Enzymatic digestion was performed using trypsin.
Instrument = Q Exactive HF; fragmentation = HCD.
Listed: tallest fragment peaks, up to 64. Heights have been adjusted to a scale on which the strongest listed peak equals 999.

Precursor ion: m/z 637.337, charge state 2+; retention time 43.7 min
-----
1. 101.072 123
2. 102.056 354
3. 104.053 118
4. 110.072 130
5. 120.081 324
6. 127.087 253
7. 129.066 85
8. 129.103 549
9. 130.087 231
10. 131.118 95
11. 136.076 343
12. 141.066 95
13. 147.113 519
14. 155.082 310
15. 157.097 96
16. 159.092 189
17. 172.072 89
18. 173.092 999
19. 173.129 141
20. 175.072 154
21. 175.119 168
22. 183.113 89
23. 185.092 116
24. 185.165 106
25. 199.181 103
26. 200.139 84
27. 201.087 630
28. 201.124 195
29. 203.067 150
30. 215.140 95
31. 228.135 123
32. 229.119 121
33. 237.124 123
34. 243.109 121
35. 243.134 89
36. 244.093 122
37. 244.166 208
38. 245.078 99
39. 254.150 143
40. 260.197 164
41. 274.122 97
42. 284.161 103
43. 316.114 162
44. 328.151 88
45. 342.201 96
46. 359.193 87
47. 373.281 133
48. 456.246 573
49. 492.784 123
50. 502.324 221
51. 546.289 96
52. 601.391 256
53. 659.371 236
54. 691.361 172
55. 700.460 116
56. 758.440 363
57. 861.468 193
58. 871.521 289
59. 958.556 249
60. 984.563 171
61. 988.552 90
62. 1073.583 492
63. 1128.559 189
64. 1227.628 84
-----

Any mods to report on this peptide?
No modification to report.

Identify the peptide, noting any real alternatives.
{"AEDSGNVVELIK": "99%"}

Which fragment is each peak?
  173.092 a2
  201.087 b2
  129.103 y1-H2O
  147.113 y1
  1073.583 y10
  102.056 imm(E)
  871.521 y8
  601.391 y5
  958.556 y9
  130.087 y1-NH3
  502.324 y4
  260.197 y2
  316.114 b3
  373.281 y3
  700.460 y6
  342.201 VEL internal

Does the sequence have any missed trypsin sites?
Missed sites: 0.

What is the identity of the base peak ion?
The m/z 173.092 peak is a2, meaning the first 2 residues (AE), charge 1+, minus CO.

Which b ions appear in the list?
b2 and b3.

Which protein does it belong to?
Integrin beta (LOC116295643, A0A6P8I3A9, Actinia tenebrosa), residues 343 to 354.